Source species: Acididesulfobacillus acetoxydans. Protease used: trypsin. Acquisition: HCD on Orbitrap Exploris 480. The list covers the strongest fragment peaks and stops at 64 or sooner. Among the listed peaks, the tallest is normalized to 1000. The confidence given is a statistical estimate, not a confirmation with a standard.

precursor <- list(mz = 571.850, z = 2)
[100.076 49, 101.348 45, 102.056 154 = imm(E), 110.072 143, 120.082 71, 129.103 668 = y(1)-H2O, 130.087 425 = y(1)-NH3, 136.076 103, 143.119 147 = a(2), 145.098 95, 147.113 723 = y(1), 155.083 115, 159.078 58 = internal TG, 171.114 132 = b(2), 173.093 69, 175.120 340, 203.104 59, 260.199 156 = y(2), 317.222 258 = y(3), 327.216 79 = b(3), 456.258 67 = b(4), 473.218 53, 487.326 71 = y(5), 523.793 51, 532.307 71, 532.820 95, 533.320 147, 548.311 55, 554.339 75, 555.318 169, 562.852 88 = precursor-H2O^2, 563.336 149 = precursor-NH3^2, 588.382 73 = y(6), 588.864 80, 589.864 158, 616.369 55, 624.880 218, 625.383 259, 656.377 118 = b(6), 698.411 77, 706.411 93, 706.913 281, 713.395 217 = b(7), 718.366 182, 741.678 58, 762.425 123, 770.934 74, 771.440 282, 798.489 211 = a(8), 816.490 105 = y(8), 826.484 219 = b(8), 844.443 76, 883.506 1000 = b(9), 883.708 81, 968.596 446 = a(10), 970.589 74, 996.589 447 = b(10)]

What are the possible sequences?
1. AVREVTGLGLK: 0.99